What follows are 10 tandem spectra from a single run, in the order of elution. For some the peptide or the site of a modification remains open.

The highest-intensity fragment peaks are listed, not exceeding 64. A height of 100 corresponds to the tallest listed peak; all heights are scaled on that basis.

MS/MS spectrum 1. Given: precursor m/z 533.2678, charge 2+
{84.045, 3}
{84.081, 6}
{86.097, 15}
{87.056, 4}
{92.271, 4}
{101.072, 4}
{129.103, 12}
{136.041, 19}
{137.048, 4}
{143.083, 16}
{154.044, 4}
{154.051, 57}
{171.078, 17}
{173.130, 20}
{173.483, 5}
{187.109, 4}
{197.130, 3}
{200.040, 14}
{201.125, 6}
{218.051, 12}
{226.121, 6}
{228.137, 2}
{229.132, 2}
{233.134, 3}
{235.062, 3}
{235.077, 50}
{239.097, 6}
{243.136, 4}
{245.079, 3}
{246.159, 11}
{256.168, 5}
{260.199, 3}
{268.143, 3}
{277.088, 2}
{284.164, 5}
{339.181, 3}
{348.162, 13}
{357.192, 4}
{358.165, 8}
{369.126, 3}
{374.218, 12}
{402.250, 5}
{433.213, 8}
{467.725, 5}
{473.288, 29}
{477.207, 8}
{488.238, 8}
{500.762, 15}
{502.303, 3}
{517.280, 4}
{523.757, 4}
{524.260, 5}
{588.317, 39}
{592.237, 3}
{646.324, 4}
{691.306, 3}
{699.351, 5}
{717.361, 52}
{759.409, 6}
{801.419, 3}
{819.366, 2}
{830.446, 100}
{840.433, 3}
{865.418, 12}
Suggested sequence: SLM(ox)ESGANKL
Estimated probability: 60%
Peak identities: 173.13: a2, 86.10: immonium L/I, 348.16: b3, 865.42: y8, 433.21: y8^2, 477.21: b4, 201.13: b2, 84.08: immonium K-NH3, 284.16: b3-CH4SO, 467.73: b9^2, 87.06: immonium N, 801.42: y8-CH4SO, 260.20: y2, 84.05: immonium E-H2O, 502.30: y5
Probably mixed in: SM(ox)LEDVQRA (2+, m/z 532.76): 235.08: b2, 246.16: y2, 374.22: y3, 473.29: y4, 588.32: y5, 592.24: b5, 691.31: b6, 717.36: y6, 819.37: b7, 830.45: y7

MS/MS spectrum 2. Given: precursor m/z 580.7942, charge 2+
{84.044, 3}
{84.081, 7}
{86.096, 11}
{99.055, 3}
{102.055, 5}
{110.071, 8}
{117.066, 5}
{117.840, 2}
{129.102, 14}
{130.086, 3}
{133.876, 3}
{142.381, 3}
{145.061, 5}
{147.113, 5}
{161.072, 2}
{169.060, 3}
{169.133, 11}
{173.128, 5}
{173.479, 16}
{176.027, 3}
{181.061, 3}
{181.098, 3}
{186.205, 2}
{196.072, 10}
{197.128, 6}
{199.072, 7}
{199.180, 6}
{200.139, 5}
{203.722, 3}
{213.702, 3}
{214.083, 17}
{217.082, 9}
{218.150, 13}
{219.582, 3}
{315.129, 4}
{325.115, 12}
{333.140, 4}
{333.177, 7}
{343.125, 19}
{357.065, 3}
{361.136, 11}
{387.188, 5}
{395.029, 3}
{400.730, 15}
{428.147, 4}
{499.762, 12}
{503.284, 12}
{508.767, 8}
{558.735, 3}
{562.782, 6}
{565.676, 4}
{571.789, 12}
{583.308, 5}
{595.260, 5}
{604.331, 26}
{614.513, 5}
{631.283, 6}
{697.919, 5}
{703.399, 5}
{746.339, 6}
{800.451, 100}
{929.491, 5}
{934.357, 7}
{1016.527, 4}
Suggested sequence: unassigned

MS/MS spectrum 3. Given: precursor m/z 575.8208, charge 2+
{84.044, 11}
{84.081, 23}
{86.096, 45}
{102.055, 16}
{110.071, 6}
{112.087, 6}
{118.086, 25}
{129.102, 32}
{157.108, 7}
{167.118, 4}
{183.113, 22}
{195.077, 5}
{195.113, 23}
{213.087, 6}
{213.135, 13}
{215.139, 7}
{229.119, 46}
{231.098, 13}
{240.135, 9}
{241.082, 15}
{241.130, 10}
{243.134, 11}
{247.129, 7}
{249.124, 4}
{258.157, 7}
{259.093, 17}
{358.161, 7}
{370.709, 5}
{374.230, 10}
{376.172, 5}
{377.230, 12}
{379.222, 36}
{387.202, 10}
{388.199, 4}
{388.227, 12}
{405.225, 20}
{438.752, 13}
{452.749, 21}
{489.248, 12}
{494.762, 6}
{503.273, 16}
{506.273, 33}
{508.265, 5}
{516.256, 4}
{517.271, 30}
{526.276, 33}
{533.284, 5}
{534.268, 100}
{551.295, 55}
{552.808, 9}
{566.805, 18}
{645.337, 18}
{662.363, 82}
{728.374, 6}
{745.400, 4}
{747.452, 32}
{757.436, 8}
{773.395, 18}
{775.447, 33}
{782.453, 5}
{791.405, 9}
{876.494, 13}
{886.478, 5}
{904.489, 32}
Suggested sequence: no reliable match
Several fragments fit a peptide of similar m/z: RTFEKIEEV (2+, m/z 575.81): 118.09: y1, 247.13: y2, 258.16: b2, 376.17: y3, 405.23: b3, 534.27: b4, 662.36: b5, 775.45: b6, 904.49: b7

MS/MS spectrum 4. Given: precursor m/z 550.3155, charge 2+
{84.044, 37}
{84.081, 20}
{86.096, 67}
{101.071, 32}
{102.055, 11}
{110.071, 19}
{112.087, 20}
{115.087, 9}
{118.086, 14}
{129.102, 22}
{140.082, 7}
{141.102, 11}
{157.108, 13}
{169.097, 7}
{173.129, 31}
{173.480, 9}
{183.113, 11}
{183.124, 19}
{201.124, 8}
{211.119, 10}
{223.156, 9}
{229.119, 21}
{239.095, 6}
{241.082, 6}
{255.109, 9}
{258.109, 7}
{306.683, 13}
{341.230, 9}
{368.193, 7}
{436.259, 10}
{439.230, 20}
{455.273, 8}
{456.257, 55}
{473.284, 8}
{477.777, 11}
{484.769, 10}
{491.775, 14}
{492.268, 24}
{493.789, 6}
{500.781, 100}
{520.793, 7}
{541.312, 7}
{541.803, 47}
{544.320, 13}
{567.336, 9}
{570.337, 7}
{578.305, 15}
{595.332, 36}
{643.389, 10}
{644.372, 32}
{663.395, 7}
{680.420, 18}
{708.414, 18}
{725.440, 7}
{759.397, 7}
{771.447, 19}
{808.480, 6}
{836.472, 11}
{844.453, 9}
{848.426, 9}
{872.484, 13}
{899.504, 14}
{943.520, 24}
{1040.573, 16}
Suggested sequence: RALDRLQEV
Estimated probability: 99%
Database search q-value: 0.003 | Stretches of unproven order: Q7-E8
Peak identities: 86.10: immonium L/I, 456.26: b4, 541.80: p-NH3^2, 84.04: immonium E-H2O, 595.33: b5-NH3, 101.07: immonium Q, 644.37: y5, 943.52: y8, 229.12: y2-H2O, 439.23: b4-NH3, 112.09: immonium R-NH3, 708.41: b6-NH3, 491.78: b8^2, 118.09: y1, 306.68: b5^2, 872.48: y7, 102.06: immonium E, 836.47: b7-NH3, 211.12: b2-NH3, 341.23: b3, 759.40: y6, 725.44: b6, 541.31: p-H2O^2

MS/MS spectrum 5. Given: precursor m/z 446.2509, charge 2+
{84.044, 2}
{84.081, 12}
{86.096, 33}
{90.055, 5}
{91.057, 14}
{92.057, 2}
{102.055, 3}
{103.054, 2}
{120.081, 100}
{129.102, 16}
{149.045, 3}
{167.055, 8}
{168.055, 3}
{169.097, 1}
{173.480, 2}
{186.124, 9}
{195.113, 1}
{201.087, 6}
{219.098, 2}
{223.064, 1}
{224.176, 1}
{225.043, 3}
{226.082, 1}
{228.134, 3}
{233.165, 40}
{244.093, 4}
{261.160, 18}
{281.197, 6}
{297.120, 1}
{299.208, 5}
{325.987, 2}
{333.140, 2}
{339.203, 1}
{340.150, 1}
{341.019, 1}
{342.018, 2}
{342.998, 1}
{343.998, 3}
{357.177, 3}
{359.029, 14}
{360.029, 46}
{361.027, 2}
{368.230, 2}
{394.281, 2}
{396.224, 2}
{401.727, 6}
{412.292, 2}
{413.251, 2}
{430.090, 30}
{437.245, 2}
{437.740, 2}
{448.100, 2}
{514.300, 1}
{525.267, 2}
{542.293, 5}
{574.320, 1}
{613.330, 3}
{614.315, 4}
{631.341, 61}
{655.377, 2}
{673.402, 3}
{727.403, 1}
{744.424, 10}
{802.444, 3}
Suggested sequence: FLGKLNEA
Estimated probability: 90%
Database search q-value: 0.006 | Source protein: RNA polymerase II-associated protein 3 (RPAP3, Q9H6T3) | Stretches of unproven order: K4-L5
Peak identities: 120.08: immonium F, 631.34: y6, 233.17: a2, 86.10: immonium L/I, 261.16: b2, 84.08: immonium K-NH3, 744.42: y7, 186.12: internal GK, 201.09: y2-H2O, 401.73: b7^2, 90.06: y1, 299.21: internal LGK, 244.09: internal NE, 614.32: y6-NH3, 802.44: b7, 613.33: y6-H2O, 357.18: internal LNE, 228.13: internal LN, 673.40: b6, 102.06: immonium E, 84.04: immonium E-H2O, 412.29: internal LGKL, 437.25: p-H2O^2, 437.74: p-NH3^2, 219.10: y2, 333.14: y3, 413.25: internal GKLN, 226.08: internal NE-H2O, 574.32: y5, 727.40: y7-NH3

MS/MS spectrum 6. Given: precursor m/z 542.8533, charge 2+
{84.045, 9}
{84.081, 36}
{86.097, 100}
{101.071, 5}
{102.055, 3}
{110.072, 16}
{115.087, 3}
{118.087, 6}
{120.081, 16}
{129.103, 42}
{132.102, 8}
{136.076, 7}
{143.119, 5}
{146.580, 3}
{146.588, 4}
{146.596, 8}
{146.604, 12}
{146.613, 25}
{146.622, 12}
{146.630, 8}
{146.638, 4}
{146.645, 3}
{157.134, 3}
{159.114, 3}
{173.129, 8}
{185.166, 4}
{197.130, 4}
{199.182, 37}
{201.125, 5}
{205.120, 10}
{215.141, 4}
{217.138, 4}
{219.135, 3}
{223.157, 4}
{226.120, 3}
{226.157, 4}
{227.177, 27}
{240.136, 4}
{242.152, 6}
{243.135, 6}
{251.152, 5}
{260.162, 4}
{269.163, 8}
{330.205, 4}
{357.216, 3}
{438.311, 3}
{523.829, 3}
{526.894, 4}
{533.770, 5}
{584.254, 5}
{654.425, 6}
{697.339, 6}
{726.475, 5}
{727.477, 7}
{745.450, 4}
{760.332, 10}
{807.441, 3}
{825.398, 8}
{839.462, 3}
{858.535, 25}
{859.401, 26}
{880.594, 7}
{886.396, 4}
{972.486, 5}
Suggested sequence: none found

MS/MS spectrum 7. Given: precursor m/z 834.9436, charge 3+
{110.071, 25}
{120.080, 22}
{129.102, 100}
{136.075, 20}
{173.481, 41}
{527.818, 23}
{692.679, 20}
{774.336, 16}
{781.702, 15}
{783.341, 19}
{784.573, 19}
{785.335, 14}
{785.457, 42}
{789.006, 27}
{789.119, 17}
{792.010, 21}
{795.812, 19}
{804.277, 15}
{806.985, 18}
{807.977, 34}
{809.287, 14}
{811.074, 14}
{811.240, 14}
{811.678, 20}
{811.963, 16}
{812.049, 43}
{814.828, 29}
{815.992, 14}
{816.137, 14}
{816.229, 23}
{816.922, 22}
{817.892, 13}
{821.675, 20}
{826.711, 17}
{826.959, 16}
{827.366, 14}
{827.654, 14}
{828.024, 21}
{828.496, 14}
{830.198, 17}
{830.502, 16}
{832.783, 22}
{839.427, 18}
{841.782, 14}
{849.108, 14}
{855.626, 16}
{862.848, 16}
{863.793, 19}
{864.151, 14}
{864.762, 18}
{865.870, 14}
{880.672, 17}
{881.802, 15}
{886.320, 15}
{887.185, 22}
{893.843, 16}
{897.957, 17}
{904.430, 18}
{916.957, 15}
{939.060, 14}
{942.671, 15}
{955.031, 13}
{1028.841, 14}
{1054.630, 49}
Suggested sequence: none found

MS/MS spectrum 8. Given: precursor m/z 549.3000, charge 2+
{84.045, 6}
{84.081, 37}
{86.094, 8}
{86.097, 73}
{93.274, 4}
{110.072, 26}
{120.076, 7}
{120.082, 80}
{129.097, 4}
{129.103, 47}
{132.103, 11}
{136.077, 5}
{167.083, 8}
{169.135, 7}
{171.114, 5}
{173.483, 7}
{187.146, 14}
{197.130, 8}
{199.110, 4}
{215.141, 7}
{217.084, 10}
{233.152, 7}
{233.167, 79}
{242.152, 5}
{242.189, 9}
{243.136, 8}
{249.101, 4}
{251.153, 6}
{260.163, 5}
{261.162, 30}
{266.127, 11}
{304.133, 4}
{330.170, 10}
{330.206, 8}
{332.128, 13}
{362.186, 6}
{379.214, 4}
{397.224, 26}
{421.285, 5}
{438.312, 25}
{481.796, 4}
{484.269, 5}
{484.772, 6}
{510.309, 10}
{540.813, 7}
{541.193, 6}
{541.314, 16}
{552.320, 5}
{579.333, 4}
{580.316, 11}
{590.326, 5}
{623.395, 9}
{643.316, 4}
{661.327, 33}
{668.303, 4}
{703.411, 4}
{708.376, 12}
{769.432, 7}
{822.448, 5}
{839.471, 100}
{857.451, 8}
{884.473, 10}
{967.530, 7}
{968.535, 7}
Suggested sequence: unidentified

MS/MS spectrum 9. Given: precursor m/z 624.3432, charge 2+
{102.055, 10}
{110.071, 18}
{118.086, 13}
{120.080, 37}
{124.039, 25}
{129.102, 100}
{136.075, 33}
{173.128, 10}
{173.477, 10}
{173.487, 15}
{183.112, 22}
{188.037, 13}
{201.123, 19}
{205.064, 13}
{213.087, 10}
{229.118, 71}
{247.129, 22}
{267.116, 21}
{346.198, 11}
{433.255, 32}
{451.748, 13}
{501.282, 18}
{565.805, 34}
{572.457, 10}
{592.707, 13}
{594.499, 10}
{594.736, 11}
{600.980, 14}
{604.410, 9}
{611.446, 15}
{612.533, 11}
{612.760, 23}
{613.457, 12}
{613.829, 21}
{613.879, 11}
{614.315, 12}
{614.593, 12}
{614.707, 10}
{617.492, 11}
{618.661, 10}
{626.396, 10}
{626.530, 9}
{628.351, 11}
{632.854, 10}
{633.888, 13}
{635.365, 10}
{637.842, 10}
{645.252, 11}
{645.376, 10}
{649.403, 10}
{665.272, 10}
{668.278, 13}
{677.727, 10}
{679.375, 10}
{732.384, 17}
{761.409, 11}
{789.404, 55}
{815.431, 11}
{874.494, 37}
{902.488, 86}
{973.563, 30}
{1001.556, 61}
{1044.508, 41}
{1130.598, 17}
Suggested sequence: unknown

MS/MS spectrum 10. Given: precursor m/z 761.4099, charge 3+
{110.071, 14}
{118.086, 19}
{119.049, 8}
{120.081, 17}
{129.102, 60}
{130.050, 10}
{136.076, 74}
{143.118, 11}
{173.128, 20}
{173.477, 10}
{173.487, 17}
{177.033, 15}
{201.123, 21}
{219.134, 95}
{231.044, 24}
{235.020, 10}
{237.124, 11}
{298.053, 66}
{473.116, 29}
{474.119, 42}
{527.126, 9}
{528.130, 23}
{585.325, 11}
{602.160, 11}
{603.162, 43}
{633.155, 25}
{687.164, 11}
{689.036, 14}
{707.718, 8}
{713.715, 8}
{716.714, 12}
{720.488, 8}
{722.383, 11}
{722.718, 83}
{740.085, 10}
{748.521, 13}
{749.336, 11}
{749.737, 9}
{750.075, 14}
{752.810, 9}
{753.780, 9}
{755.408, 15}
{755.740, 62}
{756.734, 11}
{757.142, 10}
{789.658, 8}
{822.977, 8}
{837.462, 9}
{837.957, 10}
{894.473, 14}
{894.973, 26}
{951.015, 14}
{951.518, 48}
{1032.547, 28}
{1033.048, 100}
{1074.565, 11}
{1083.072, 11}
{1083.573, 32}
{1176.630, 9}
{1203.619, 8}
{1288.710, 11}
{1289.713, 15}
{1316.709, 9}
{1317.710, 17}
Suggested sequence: unidentified

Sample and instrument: Organism of origin: Homo sapiens. The sample: run type: fraction series; strain: SK-N-MC expressing HLA-A*02:01; material: cells; health: Ewing sarcoma; treatment: interferon gamma; dose: 100 IU/mL; time: 24 h; extract: HLA class I peptides (bb7.2 immunoprecipitation); fraction: 6. Undigested sample; no protease applied. Fragmentation by HCD; spectra measured on Orbitrap Fusion.